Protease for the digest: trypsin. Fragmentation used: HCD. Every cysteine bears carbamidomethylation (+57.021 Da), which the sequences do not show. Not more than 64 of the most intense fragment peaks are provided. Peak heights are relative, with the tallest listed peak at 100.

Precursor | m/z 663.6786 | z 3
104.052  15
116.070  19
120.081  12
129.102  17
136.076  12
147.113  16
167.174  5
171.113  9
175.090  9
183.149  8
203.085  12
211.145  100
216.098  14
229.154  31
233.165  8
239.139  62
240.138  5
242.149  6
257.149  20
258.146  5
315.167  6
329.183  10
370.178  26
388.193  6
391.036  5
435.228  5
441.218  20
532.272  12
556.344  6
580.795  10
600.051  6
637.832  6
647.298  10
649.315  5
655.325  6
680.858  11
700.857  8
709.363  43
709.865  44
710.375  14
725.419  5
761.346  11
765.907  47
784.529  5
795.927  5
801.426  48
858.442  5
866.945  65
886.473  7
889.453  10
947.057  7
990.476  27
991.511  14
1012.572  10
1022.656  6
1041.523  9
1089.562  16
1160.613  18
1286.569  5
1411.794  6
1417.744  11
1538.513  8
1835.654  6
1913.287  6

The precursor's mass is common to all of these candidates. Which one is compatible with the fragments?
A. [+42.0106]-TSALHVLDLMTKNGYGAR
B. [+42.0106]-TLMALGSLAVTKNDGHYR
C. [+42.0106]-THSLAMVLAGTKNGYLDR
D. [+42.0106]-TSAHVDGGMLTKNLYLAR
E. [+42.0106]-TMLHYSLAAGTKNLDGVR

Which one? B, [+42.0106]-TLMALGSLAVTKNDGHYR.

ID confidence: 0.99
Fragment matches: 866.945 (y16++), 239.139 (b2-H2O), 801.426 (y15++), 765.907 (y14++), 709.865 (y13++ iso1), 709.363 (y13++), 229.154 (a2), 990.476 (y8), 370.178 (b3-H2O), 257.149 (b2), 441.218 (b4-H2O), 116.070 (a1), 1089.562 (y9), 104.052 (immonium M), 532.272 (y4), 203.085 (internal MA), 136.076 (immonium Y), 1417.744 (y13), 680.858 (y12++), 761.346 (y6), 580.795 (y10++), 647.298 (y5), 329.183 (internal ALGS), 171.113 (internal LG), 175.090 (internal MA-CO), 700.857 (y13-NH3++), 242.149 (internal ALG), 388.193 (b3), 858.442 (y16-NH3++), 258.146 (internal LGS)